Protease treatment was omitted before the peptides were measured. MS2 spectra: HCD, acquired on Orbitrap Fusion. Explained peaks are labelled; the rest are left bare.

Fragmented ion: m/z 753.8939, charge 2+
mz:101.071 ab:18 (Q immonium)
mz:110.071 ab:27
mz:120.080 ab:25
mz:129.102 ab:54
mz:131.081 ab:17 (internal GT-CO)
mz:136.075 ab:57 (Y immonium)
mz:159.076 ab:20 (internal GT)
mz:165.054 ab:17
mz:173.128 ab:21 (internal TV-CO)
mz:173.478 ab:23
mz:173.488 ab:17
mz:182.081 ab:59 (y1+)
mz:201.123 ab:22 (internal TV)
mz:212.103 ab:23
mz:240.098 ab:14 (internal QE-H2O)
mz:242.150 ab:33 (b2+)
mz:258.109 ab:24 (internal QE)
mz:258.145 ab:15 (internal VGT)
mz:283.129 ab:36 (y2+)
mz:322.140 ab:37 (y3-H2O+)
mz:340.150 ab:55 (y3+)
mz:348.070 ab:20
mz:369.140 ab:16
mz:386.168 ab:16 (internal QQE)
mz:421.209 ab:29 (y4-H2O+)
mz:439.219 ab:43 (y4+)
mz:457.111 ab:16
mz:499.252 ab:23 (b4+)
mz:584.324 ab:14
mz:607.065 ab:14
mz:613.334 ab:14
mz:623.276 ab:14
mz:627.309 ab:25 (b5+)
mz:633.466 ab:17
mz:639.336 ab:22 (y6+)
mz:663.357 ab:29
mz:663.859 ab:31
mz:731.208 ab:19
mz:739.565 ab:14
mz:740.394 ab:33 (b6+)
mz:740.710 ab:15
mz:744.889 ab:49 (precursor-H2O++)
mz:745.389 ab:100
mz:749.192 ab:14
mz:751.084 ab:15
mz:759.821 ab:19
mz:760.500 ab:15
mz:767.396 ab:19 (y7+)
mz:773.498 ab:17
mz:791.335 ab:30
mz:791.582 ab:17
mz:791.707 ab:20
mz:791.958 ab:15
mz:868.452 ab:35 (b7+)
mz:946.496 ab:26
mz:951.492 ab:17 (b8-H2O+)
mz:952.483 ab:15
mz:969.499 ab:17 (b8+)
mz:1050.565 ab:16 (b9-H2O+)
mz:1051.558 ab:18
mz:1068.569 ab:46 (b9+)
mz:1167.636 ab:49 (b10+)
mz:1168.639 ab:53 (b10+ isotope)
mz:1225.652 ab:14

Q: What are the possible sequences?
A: LQQEQLQTVVGTY
ID confidence: 99%
Alternative assignments: none

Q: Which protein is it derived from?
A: Caprin-1 (CAPRIN1, Q14444), residues 561 to 573.